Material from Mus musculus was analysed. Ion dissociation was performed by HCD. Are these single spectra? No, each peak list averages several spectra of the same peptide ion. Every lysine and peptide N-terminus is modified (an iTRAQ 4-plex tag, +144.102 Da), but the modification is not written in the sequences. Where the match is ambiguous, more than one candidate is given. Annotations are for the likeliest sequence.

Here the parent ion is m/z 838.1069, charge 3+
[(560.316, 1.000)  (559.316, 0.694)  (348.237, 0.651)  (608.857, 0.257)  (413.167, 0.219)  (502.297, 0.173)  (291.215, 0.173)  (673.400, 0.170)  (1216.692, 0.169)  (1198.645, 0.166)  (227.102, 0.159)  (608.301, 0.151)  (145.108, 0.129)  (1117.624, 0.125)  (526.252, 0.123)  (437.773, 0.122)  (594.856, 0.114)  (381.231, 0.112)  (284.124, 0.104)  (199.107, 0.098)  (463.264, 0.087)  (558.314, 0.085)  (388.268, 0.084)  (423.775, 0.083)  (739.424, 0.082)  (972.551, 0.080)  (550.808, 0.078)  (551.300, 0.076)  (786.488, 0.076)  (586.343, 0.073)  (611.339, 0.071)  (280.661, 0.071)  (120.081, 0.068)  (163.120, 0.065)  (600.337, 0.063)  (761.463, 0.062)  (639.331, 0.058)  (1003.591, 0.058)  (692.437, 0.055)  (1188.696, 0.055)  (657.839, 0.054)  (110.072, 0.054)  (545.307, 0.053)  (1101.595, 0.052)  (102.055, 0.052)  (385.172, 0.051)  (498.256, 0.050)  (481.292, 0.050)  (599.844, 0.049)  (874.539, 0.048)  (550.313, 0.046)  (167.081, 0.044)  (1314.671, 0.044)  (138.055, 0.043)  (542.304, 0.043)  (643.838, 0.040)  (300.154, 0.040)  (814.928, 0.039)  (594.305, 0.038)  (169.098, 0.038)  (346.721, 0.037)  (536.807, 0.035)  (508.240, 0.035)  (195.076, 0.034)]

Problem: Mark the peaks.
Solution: 291.215 -> y1 +K; 348.237 -> y2 +G; 463.264 -> y3 +D; 560.316 -> y4 +P; 280.661 -> y4 2+; 673.400 -> y5 +L; 786.488 -> y6 +L; 1198.645 -> y10; 692.437 -> b3 +KQF; 346.721 -> b3 2+; 608.301 -> b7 2+; 1314.671 -> b8 +V; 657.839 -> b8 2+; 542.304 -> y4-H2O; 761.463 -> b4-H3PO4; 381.231 -> b4-H3PO4 2+; 874.539 -> b5-H3PO4; 437.773 -> b5-H3PO4 2+; 1003.591 -> b6-H3PO4; 502.297 -> b6-H3PO4 2+; 1117.624 -> b7-H3PO4; 559.316 -> b7-H3PO4 2+; 1216.692 -> b8-H3PO4; 608.857 -> b8-H3PO4 2+; 814.928 -> b12-H3PO4 2+; 199.107 -> int PE-CO; 227.102 -> int PE; 284.124 -> int PEG; 300.154 -> int GEL; 413.167 -> int PEGE; 526.252 -> int PEGEL; 639.331 -> int PEGELL; 102.055 -> immonium E; 120.081 -> immonium F; 145.108 -> tag ion

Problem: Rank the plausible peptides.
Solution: KQFS(+79.97)LENVPEGELLPDGK - secure, 99%

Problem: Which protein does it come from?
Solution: NEDD4-binding protein 1 (N4bp1, Q6A037), residues 296 to 313.